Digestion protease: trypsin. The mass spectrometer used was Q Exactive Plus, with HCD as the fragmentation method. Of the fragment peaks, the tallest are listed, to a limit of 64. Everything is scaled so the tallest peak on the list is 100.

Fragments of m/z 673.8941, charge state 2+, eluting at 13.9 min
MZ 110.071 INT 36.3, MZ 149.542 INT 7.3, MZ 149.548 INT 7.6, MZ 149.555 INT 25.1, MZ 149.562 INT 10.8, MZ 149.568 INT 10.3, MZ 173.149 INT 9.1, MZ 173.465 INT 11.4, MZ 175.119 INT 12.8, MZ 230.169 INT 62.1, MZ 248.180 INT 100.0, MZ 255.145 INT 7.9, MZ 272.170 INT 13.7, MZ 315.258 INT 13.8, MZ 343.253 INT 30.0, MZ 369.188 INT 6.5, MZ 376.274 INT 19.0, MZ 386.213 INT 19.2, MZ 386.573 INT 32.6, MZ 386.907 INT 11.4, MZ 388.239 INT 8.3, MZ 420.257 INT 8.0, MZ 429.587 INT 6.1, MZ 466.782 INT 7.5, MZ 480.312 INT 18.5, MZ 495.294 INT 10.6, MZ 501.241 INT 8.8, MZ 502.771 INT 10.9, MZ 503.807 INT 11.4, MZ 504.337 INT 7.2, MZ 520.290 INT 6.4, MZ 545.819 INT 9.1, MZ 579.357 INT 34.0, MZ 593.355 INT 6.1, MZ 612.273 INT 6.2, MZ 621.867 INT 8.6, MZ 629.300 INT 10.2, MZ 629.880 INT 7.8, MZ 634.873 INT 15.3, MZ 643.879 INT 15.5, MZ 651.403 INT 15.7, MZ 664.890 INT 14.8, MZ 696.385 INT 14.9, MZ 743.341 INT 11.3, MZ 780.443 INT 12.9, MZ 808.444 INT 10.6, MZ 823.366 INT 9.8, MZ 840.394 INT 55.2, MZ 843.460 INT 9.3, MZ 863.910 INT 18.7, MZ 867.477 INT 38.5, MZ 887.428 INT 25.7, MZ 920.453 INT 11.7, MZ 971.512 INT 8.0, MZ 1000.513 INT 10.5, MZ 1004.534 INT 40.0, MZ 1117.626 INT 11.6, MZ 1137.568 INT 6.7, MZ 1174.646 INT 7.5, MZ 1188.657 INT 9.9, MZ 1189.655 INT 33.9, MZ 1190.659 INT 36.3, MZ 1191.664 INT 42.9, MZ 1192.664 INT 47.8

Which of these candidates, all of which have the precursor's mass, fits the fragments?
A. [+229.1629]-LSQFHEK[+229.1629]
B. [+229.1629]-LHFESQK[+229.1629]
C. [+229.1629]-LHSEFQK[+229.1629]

Answer: C
The number of matched b and y ions is 5 for A, 9 for B and 12 for C.

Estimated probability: 99%
Peak identities: 376.274 (y(1)), 504.337 (y(2)), 651.403 (y(3)), 780.443 (y(4)), 867.477 (y(5)), 1004.534 (y(6)), 502.771 (y(6)²⁺), 343.253 (b(1)), 480.312 (b(2)), 696.385 (b(4)), 843.460 (b(5)), 971.512 (b(6)), 315.258 (a(1)), 664.890 (precursor-H2O²⁺), 110.071 (H immonium), 230.169 (tag ion)